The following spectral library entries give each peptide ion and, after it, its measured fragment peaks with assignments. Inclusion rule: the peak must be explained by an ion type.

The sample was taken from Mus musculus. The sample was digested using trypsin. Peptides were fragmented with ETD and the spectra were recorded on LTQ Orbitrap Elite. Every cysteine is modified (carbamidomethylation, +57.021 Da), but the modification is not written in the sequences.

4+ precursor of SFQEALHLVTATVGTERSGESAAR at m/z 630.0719
159.10 65 <z1>, 230.14 17 <z2>, 252.13 10 <c2>, 301.17 28 <z3>, 380.19 29 <c3>, 388.21 90 <z4>, 404.22 14 <y4>, 517.25 27 <z5>,
652.82 7 <z13 2+>, 661.31 27 <z7>, 738.86 13 <z15 2+>, 844.94 20 <z17 2+>, 929.49 22 <c17 2+>, 946.46 66 <z9>, 1001.53 20 <c19 2+>, 1066.04 67 <c20 2+>,
1066.54 100 <c20 2+ 13C>, 1070.05 20 <z21 2+>, 1109.56 21 <c21 2+>, 1134.08 12 <z22 2+>, 1134.57 18 <z22 2+ 13C>, 1145.07 13 <c22 2+>, 1180.61 57 <c23 2+>
Conf.: 0.99

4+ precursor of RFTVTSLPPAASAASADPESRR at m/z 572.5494
159.10 16 <z1>, 174.13 20 <c1>, 321.20 34 <c2>, 422.25 9 <c3>, 521.32 22 <c4>, 544.32 6 <c10 2+>, 565.77 4 <z11 2+>, 622.37 22 <c5>,
709.40 100 <c6>, 790.40 90 <z16 2+>, 833.92 17 <z17 2+>, 884.44 17 <z18 2+>, 933.98 7 <z19 2+>, 984.50 21 <z20 2+>, 1058.04 8 <z21 2+>, 1065.55 7 <c21 2+>,
1201.57 4 <z12>, 1202.58 5 <z12+H>, 1245.68 5 <c12>, 1545.82 5 <c16>, 1579.78 5 <z16>, 1580.80 39 <z16+H>, 1667.83 7 <z17+H>
Conf.: 0.99